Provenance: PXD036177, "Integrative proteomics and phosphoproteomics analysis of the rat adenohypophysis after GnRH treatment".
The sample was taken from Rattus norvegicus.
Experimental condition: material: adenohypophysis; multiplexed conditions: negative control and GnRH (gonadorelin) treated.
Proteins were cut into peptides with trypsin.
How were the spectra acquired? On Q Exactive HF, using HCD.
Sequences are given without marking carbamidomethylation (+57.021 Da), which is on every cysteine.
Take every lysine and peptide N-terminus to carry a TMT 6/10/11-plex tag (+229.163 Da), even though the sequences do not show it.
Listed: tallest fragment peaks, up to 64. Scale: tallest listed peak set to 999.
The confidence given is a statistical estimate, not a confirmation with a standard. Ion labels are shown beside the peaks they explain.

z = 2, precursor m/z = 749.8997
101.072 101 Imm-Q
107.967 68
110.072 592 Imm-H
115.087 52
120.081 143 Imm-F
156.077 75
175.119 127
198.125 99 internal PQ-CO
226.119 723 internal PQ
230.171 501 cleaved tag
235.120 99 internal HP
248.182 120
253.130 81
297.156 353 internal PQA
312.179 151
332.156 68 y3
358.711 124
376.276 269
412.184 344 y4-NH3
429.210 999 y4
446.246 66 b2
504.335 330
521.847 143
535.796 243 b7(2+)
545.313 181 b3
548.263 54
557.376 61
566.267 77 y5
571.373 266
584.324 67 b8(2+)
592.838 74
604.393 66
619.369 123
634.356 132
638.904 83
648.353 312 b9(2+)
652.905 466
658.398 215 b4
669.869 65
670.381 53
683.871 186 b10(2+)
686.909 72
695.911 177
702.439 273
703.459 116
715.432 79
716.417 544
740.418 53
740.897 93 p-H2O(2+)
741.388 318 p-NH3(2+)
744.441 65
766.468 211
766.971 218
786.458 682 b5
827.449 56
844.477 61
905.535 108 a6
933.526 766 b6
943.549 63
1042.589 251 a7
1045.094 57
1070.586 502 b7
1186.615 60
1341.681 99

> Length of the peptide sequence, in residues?
Length: 11 residues.

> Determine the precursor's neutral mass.
That works out to 1497.785 Da: (m/z − 1.00728) × 2.

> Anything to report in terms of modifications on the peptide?
No, none to report.

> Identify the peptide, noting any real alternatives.
  ESVLQFHPQAN	99%

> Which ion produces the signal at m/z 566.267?
The peak at m/z 566.267 is y5: the last 5 residues (HPQAN), charge 1+.

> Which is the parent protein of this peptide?
SUMO-activating enzyme subunit 2 (Uba2, B1WC32), residues 78 to 88.

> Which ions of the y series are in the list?
y3, y4 and y5.